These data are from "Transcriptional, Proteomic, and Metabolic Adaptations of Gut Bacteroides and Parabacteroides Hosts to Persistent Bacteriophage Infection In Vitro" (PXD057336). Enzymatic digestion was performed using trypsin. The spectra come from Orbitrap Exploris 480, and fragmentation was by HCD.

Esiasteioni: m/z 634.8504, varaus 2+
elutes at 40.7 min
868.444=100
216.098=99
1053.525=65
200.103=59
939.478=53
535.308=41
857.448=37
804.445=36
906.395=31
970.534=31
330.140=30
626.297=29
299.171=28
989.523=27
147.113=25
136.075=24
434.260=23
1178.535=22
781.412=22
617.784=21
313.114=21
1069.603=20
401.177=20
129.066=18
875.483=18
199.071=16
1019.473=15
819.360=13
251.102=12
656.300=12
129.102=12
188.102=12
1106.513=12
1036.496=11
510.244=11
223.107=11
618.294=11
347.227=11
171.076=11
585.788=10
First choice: AQVLGTITHNSK, 0.90
Modifications: none
Theoretical neutral mass: 1267.6884 Da
Error: -1.7 ppm
Bonds covered: 4 of 11
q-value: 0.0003
Source protein: UDP-N-acetylmuramate--L-alanine ligase (murC, A0A6N2X378)
Precursor neutral mass: 1267.686 Da
Labelled peaks:
129.10	y1-18
147.11	y1
200.10	b2
299.17	b3
535.31	y10(2+)
857.45	y8
970.53	y9
1069.60	y10
Likely interfering peptide: TNNASM(ox)VTSSLK, 2+, precursor 634.81. Ions: b2 216.10, b3 330.14, y3 347.23, b4 401.18, y4 434.26, y7 781.41, y8 868.44, y9 939.48, y10 1053.53